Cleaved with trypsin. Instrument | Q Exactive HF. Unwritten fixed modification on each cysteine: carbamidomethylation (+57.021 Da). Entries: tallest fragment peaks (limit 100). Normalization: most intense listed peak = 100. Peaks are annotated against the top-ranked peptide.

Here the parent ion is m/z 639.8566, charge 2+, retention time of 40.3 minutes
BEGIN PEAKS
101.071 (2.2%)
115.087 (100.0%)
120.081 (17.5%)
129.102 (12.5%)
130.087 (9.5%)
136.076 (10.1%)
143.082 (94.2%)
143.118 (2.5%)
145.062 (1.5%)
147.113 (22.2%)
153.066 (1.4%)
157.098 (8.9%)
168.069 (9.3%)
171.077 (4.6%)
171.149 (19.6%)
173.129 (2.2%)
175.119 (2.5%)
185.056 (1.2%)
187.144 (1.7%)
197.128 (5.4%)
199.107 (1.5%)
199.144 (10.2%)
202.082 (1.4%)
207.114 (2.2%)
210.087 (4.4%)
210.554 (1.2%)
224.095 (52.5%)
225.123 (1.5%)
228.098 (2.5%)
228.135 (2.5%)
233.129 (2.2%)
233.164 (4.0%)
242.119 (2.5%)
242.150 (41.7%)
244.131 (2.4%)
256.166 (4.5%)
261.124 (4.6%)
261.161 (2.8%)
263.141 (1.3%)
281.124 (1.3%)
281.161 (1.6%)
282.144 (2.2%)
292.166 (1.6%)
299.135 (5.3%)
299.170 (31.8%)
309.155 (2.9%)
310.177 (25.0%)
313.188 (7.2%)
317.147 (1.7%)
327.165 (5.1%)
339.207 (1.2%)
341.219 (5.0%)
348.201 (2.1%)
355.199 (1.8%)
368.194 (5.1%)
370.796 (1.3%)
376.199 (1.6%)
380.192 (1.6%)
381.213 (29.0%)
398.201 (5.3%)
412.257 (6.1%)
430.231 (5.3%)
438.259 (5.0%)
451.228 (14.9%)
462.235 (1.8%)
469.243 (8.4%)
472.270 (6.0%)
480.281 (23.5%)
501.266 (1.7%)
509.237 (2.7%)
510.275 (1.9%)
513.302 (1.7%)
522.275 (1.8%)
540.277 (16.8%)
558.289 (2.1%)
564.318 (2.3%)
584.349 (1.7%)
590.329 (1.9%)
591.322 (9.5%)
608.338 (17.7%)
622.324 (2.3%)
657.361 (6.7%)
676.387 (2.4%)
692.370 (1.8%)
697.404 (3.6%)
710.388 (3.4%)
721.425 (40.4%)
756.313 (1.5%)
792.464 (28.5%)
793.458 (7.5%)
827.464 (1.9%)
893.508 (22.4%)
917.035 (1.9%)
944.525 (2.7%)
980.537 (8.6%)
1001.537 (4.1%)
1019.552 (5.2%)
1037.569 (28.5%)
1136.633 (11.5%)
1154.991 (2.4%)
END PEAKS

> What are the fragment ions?
| m/z | ion |
|---|---|
| 147.113 | y1 |
| 310.177 | y2 |
| 381.213 | y3 |
| 480.281 | y4 |
| 608.338 | y5 |
| 721.425 | y6 |
| 792.464 | y7 |
| 893.508 | y8 |
| 980.537 | y9 |
| 1037.569 | y10 |
| 1136.633 | y11 |
| 143.082 | b1 |
| 242.150 | b2 |
| 299.170 | b3 |
| 558.289 | b6 |
| 129.102 | y1-18 |
| 130.087 | y1-17 |
| 292.166 | y2-18 |
| 1019.552 | y10-18 |
| 510.275 | y10-18^2 |
| 281.161 | b3-18 |
| 368.194 | b4-18 |
| 469.243 | b5-18 |
| 540.277 | b6-18 |
| 115.087 | a1 |
| 145.062 | internal-GS |
| 157.098 | internal-VG |
| 228.135 | internal-QV |
| 244.131 | internal-VGS |
| 313.188 | internal-ALQ |
| 317.147 | internal-GSTA |
| 341.219 | internal-LQV |
| 412.257 | internal-ALQV |
| 462.235 | internal-QVAY |
| 101.071 | immonium Q |
| 136.076 | immonium Y |

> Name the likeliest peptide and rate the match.
[Carbamyl]-VVGSTALQVAYK
Match confidence: 85%

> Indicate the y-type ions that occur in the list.
y1, y2, y3, y4, y5, y6, y7, y8, y9, y10 and y11.